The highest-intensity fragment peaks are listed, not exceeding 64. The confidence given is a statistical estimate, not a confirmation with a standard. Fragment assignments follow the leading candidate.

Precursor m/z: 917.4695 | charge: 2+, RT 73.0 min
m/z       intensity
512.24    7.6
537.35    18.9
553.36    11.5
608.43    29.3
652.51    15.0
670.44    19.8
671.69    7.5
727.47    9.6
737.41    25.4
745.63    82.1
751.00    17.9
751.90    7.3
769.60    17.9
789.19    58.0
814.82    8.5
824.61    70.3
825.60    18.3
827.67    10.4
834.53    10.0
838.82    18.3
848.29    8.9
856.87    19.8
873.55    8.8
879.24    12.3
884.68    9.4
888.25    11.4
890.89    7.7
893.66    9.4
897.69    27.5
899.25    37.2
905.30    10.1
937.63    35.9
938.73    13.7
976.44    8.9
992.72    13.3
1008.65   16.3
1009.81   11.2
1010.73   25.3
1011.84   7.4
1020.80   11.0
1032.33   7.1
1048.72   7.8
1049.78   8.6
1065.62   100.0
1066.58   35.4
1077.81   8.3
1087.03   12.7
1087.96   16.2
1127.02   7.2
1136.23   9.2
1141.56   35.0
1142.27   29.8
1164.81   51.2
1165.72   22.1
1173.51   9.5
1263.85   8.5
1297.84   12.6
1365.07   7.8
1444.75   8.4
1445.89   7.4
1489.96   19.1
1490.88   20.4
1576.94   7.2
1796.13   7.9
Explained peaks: 1065.62 is y10+ | 745.63 is y14++ | 824.61 is y7+ | 789.19 is y15++ | 1164.81 is y11+ | 937.63 is y8+ | 1066.58 is y10+ isotope | 608.43 is y5+ | 897.69 is b10+ | 737.41 is y6+ | 1010.73 is b11+ | 1165.72 is y11+ isotope | 1490.88 is y14+ isotope | 670.44 is b7+ | 1489.96 is y14+ | 537.35 is y4+ | 838.82 is y16++ | 825.60 is y7+ isotope | 769.60 is b8+ | 1008.65 is y9+ | 652.51 is b7-H2O+ | 938.73 is y8+ isotope | 992.72 is b11-H2O+ | 1297.84 is b14+ | 553.36 is b6-H2O+ | 1009.81 is y9+ isotope | 1263.85 is y12+ | 1444.75 is b15+ | 1048.72 is y10-NH3+ | 1445.89 is b15+ isotope | 1011.84 is b11+ isotope | 1576.94 is y15+
Peptide matches:
1. SAVSPEVVGAISEAFNTR [confident]
Precursor error: -1.3 ppm | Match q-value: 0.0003 | Protein's organism: Butyrivibrio fibrisolvens | Residues whose order the peaks leave open: S1-A2, P5-E6, N16-R18

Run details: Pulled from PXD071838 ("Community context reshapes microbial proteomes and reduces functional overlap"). Digestion protease: trypsin. For these spectra the fragmentation method was CID. Fragment m/z values are accurate only to about 0.5.